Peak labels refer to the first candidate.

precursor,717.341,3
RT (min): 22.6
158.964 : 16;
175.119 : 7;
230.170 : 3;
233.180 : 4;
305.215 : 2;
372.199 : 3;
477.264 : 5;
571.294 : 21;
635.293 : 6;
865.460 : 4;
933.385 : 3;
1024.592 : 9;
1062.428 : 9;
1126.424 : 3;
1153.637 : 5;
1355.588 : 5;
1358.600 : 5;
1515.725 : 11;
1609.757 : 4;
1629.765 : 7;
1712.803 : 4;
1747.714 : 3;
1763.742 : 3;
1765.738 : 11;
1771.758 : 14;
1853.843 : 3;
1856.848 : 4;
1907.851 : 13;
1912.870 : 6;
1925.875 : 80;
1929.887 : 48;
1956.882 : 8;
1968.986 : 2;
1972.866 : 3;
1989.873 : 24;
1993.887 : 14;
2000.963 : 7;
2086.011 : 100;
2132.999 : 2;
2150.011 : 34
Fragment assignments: y1 = 175.119, y6 = 635.293, y10 = 1126.424, b2 = 477.264, b4 = 1024.592, b5 = 1153.637, b8 = 1515.725, b10 = 1629.765, y6-CH4SO = 571.294, y9-CH4SO = 933.385, y10-CH4SO = 1062.428, y12-CH4SO = 1609.757, y13-NH3 = 1771.758, b11-CH4SO = 1712.803, prec = 2150.011, intact tag = 305.215
Candidate peptides:
* [TMTpro]-GDK[TMTpro]DEC[Carbamidomethyl]SDGGM[Oxidation]AQR (prob. 90%)
Formula: C72[13C]14H142N22[15N]4O33S2
Theoretical neutral mass: 2149.0025 Da
Share of listed intensity explained: 28%
Bond coverage: 6 of 13
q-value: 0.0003
Species: Rattus norvegicus
Observed mass: 2149.001 Da

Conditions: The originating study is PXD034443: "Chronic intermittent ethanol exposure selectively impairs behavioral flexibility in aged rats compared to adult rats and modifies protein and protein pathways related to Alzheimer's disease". Taxon: Rattus norvegicus. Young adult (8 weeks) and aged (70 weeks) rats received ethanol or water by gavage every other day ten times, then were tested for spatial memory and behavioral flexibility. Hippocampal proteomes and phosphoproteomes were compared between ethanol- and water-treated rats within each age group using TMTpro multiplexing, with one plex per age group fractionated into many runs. Experimental condition: material: hippocampus; time: aged (70 weeks old at start); tmt mix: ethanol gavage and water gavage rats; fraction: 15. The protein sample was treated with trypsin for digestion. For these measurements the instrument was Q Exactive HF.